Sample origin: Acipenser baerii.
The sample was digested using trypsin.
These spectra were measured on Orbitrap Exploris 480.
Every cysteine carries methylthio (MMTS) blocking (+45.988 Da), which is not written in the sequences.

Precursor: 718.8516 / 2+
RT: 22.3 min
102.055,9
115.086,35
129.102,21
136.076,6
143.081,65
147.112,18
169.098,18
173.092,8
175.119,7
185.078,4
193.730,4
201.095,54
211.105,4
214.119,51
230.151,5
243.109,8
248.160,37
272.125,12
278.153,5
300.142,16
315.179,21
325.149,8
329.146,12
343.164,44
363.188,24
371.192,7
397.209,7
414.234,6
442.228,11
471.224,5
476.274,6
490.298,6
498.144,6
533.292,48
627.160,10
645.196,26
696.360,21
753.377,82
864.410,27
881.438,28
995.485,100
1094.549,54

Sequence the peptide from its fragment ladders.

The precursor ion at m/z 718.8516 carries charge 2+, so its neutral mass is 1435.689 Da.

y ladder as read from the C-terminus, with water plus a proton (19.018) as the base:
y1 147.112: +128.094 = K
y2 248.160: +101.048 = T
y3 363.188: +115.028 = D
y4 476.274: +113.086 = L/I
y5 533.292: +57.018 = G
y6 696.360: +163.068 = Y
y7 753.377: +57.017 = G
y8 881.438: +128.061 = Q
y9 995.485: +114.047 = N
y10 1094.549: +99.064 = V
How far from the last y ion to MH+? 342.15 = a gap (residues unknown)

Take a proton (1.007) as the start and read the b series from the N-terminus:
b2 143.081: +142.074 = tentatively A + A
b3 214.119: +71.038 = A
b4 343.164: +129.045 = E
b5 442.228: +99.064 = V

Combined: {142.074}AEVNQGYGLDTK. These steps give only the mass of each gap. Mass does not tell L from I, so L stands for either.

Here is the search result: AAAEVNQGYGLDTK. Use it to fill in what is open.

142.074 Da is AA, whose residues add up to 142.074.
Whole peptide: calculated 1435.694 Da, measured 1435.689.

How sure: very high
Interpreted peaks: 102.06 (E immonium); 115.09 (a2); 129.10 (y1-H2O); 136.08 (Y immonium); 143.08 (b2); 147.11 (y1); 214.12 (b3); 230.15 (y2-H2O); 243.11 (internal-NQ); 248.16 (y2); 272.13 (internal-AAE); 325.15 (b4-H2O); 343.16 (b4); 363.19 (y3); 371.19 (internal-AAEV); 414.23 (a5); 442.23 (b5); 476.27 (y4); 533.29 (y5); 696.36 (y6); 753.38 (y7); 864.41 (y8-NH3); 881.44 (y8); 995.49 (y9); 1094.55 (y10)